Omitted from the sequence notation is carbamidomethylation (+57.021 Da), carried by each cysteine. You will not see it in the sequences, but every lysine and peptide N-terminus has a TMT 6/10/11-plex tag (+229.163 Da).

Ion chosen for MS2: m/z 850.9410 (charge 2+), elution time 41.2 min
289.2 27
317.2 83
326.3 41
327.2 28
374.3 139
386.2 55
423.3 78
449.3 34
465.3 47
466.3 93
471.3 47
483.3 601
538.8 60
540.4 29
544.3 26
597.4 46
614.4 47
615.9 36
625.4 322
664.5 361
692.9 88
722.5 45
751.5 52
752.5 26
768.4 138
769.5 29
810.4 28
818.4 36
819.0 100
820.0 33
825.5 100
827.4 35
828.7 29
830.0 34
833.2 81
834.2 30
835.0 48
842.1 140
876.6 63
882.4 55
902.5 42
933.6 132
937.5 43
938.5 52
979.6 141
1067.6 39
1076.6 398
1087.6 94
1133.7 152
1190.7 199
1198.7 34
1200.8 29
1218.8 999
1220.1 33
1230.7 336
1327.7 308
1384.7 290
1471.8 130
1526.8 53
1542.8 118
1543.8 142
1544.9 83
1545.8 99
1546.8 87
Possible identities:
1. SGPPGPPGGPGMPPGGR | firm
PTMs: only the fixed ones | Calculated mass: 1699.8667 Da | Bond coverage: 14 of 16 | Source protein: Far upstream element-binding protein 2 (KHSRP, Q92945) | Taxon: Homo sapiens | Order not fixed by the main ion series: P10-G11
What each peak is:
289.2 27 y3
317.2 83 b1
326.3 41 unassigned
327.2 28 unassigned
374.3 139 b2
386.2 55 y4
423.3 78 unassigned
449.3 34 unassigned
465.3 47 y5-18
466.3 93 y5-17
471.3 47 b3
483.3 601 y5
538.8 60 y12^2+
540.4 29 a4
544.3 26 unassigned
597.4 46 unassigned
614.4 47 y6
615.9 36 y14^2+
625.4 322 b5
664.5 361 y15^2+
692.9 88 y16^2+
722.5 45 b6
751.5 52 y8-17
752.5 26 y8-17 M+1
768.4 138 y8
769.5 29 y8 M+1
810.4 28 unassigned
818.4 36 unassigned
819.0 100 unassigned
820.0 33 unassigned
825.5 100 y9
827.4 35 unassigned
828.7 29 unassigned
830.0 34 unassigned
833.2 81 unassigned
834.2 30 unassigned
835.0 48 unassigned
842.1 140 precursor-18^2+
876.6 63 b8
882.4 55 y10
902.5 42 unassigned
933.6 132 b9
937.5 43 unassigned
938.5 52 unassigned
979.6 141 y11
1067.6 39 unassigned
1076.6 398 y12
1087.6 94 b11
1133.7 152 y13
1190.7 199 a12
1198.7 34 unassigned
1200.8 29 b12-18
1218.8 999 b12
1220.1 33 unassigned
1230.7 336 y14
1327.7 308 y15
1384.7 290 y16
1471.8 130 unassigned
1526.8 53 b16
1542.8 118 unassigned
1543.8 142 unassigned
1544.9 83 unassigned
1545.8 99 unassigned
1546.8 87 unassigned

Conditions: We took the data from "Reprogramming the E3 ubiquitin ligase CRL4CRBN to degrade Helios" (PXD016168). Material from Homo sapiens was analysed. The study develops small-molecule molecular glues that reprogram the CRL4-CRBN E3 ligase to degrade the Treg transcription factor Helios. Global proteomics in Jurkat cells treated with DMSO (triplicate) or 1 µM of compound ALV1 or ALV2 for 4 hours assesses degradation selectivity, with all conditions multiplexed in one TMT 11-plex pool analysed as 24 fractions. Conditions of this sample: run type: fraction series; strain: Jurkat; material: cells; health: T-cell acute lymphoblastic leukemia cell line; time: 4 hours; tmt channels: vehicle (DMSO) x3, ALV1 1 µM, ALV2 1 µM; fraction: 12. Enzyme used for proteolysis: trypsin. Run on Orbitrap Fusion Lumos, fragmented with CID. Low-resolution MS/MS; allow 0.5 m/z on fragment masses.